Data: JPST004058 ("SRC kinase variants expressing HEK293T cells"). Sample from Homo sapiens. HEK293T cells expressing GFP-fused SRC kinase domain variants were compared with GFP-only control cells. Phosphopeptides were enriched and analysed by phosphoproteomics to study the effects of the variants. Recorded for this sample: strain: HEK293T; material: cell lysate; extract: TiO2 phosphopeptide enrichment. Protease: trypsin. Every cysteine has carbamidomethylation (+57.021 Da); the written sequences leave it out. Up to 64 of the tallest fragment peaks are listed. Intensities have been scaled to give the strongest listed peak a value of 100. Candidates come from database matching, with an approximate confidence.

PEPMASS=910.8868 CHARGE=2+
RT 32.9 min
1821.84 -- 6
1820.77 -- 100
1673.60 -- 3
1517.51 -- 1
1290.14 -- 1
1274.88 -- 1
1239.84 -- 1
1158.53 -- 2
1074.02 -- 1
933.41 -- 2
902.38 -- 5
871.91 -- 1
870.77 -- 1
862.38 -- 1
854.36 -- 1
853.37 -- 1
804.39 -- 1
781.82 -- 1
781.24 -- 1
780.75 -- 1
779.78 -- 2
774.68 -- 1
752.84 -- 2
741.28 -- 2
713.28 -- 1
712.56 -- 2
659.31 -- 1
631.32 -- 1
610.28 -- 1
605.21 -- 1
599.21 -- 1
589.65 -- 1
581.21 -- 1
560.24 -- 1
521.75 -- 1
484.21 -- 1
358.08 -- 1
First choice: GY[Phospho]GFVHFETQEAAER
Probability: 0.90
Formula: C78H110N21O28P
Theoretical neutral mass: 1819.7567 Da
Error: +1.3 ppm
Matched intensity: 71%
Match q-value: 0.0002
Measured neutral mass: 1819.759 Da
Fragment annotation:
m/z 804.39: y7
m/z 933.41: y8
m/z 358.08: b3
m/z 741.28: b6
m/z 713.28: a6
m/z 902.38: precursor-NH3^2+
m/z 1820.77: precursor